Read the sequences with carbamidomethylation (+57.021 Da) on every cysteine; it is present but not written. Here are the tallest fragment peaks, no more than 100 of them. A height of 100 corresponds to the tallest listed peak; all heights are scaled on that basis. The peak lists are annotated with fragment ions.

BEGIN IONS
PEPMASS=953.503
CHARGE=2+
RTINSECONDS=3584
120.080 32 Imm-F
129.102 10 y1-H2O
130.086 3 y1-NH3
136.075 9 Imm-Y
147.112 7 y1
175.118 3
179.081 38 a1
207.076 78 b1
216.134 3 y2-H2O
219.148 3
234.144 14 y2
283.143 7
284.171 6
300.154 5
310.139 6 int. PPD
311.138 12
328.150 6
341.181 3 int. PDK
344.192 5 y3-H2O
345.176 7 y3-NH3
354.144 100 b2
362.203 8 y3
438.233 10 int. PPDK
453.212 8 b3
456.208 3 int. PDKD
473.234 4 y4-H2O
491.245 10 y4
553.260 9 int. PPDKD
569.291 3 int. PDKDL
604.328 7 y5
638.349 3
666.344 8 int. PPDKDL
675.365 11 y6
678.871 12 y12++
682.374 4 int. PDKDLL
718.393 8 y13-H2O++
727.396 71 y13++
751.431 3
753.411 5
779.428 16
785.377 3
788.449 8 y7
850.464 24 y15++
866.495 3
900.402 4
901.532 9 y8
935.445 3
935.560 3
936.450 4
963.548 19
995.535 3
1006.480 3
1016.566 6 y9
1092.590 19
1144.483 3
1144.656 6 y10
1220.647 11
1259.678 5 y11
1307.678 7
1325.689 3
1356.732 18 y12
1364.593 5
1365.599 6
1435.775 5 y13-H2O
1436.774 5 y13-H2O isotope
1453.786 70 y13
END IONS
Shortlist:
* [Carbamyl]-YFVPPDKDLLALEQSK	0.99
Modified residues: carbamylation on the N-terminus | Matched intensity: 80%

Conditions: Organism: Homo sapiens. Sample conditions: clinical group: histologically normal; time: fetal; material: testis; extract: basic reversed-phase peptide fractionation; method: basic reversed-phase fractionation, LTQ Orbitrap Elite; fraction: 10. Peptides were produced with trypsin as the protease. Fragmented using HCD.